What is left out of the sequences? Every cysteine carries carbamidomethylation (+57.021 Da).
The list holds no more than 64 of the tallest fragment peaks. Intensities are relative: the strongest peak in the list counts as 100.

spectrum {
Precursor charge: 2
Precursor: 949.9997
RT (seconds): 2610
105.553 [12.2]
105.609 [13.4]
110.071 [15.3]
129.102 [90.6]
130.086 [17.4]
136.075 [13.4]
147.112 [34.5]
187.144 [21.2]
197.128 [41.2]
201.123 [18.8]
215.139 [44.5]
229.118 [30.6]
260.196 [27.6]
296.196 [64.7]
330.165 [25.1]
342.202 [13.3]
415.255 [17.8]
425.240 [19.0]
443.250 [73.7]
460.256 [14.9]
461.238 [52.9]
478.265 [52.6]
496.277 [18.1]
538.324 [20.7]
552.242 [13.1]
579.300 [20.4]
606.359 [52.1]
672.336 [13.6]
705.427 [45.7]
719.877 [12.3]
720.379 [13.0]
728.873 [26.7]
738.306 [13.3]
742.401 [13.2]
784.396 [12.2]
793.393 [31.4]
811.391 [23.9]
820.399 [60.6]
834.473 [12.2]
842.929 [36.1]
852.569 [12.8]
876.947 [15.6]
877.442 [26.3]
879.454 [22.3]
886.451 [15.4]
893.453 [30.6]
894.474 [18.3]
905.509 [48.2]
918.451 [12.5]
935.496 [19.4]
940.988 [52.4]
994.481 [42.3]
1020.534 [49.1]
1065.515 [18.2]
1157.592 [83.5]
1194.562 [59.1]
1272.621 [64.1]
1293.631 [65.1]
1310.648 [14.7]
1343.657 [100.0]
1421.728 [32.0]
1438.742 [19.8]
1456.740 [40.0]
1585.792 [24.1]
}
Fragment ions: [(147.112, "y1 +K"), (260.196, "y2 +L"), (478.265, "y3 +W(+31.99)"), (606.359, "y4 +K"), (705.427, "y5 +V"), (834.473, "y6 +E"), (905.509, "y7 +A"), (1020.534, "y8 +D"), (1157.592, "y9 +H"), (579.300, "y9^2"), (1272.621, "y10 +D"), (1343.657, "y11 +A"), (672.336, "y11^2"), (1456.740, "y12 +L"), (728.873, "y12^2"), (1585.792, "y13 +E"), (793.393, "y13^2"), (842.929, "y14^2 +V"), (893.453, "y15^2 +T"), (215.139, "b2 +LT"), (443.250, "b4 +VE"), (742.401, "b7 +LAD"), (879.454, "b8 +H"), (994.481, "b9 +D"), (1065.515, "b10 +A"), (1194.562, "b11 +E"), (1293.631, "b12 +V"), (1421.728, "b13 +K"), (820.399, "b14^2 +W(+31.99)"), (876.947, "b15^2 +L"), (129.102, "y1-H2O"), (130.086, "y1-NH3"), (460.256, "y3-H2O"), (461.238, "y3-NH3"), (1438.742, "y12-H2O"), (784.396, "y13-H2O^2"), (197.128, "b2-H2O"), (296.196, "b3-H2O"), (425.240, "b4-H2O"), (538.324, "b5-H2O"), (811.391, "b14-H2O^2"), (187.144, "a2"), (415.255, "a4"), (940.988, "precursor-H2O^2"), (201.123, "int(TV)"), (229.118, "int(VE)"), (330.165, "int(TVE)"), (342.202, "int(VEL)"), (110.071, "immonium H"), (877.442, "b15^2 13C")]
Possible sequences:
1. LTVELADHDAEVKW(+31.99)LK, 0.90
Calculated mass: 1897.9785 Da
Mass error: +3.3 ppm
Matched intensity: 90%
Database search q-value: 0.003
Protein match: Myosin-binding protein C, cardiac-type (MYBPC3, Q14896)
Observed mass: 1897.985 Da

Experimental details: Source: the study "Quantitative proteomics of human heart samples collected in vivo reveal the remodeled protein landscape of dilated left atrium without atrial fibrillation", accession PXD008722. The biological material was derived from Homo sapiens. The sample: material: right atrium biopsy; clinical group: mitral valve regurgitation; fraction: 4. Digestion protease: trypsin. MS2 spectra: HCD, acquired on Q Exactive.